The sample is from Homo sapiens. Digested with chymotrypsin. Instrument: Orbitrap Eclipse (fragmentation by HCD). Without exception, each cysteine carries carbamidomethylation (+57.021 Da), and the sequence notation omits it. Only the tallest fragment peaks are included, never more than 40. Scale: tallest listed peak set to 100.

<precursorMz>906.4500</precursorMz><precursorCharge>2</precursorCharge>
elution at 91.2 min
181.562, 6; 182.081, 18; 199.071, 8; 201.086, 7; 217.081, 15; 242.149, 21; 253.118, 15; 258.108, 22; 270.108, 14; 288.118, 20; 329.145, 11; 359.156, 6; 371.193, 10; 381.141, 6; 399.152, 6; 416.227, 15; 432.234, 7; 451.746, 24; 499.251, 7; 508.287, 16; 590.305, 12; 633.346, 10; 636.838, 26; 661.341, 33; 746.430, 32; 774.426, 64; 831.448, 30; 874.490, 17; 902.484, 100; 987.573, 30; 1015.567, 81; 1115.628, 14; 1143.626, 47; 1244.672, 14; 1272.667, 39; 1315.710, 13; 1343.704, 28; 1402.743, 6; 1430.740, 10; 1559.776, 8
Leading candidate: RFQSAAIGALQEASEAY [99%]
Mods: none | Molecular formula: C79H122N22O27 | Theoretical neutral mass: 1810.8850 Da | Error: +0.3 ppm | Explained intensity: 97% | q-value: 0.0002
Fragment annotation:
902.484	b9
1015.567	b10
774.426	b7
1143.626	b11
1272.667	b12
661.341	b6
746.430	a7
831.448	b8
987.573	a10
1343.704	b13
636.838	b12++
451.746	b9++
258.108	int. QE
242.149	int. LQ
288.118	int. EAS
182.081	y1
874.490	a9
508.287	b10++
217.081	int. SE
253.118	y2
416.227	b8++
1244.672	a12
1115.628	a11
270.108	int. EAS-H2O
1315.710	a13
590.305	b5
329.145	int. QEA
1430.740	b14
633.346	a6
371.193	int. LQE
1559.776	b15
199.071	int. SE-H2O
201.086	int. EA
432.234	b3
359.156	int. ASEA
1402.743	a14